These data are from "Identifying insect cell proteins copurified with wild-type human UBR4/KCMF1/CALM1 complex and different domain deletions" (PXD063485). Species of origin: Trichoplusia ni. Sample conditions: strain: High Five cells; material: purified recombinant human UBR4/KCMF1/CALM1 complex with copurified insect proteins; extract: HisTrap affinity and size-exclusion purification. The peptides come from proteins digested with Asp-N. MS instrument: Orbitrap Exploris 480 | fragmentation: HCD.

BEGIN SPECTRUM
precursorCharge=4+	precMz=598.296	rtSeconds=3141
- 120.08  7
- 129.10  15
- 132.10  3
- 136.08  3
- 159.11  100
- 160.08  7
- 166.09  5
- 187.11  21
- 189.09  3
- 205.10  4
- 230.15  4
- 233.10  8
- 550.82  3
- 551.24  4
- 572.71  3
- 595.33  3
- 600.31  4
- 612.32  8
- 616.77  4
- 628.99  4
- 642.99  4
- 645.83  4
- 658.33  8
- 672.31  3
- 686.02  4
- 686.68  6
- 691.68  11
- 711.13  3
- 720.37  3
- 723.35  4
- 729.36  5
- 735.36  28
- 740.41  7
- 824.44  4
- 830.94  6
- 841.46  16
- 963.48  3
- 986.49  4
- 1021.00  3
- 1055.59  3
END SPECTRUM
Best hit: SVMTSSHKSESSSTITKKFGNF
Chance of being right: 0.99
Modifications: none; Chemical formula: C102H164N28O36S; Theoretical neutral mass: 2389.1584 Da; Backbone bonds with an ion: 10 of 21; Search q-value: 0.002; Source protein: Talin-1 isoform X1 (LOC113499982, A0A7E5W6Y1); Protein's organism: Trichoplusia ni; Termini: one end was not made by the enzyme; Order taken from the database: S1-V2, S6-H7, K8-S13, T14-I15, K18-N21
Fragment matches: 166.09 (y1 +F); 612.32 (y5); 740.41 (y6 +K); 841.46 (y7 +T); 1055.59 (y9 +TI); 830.94 (y15++); 628.99 (y17+++ +SH); 986.49 (y18++ +S); 691.68 (y19+++ +T); 735.36 (y20+++ +M); 187.11 (b2 +SV); 824.44 (y7-NH3); 159.11 (a2); 189.09 (int TS); 205.10 (int MT-CO); 230.15 (int TK); 233.10 (int MT); 120.08 (imm F)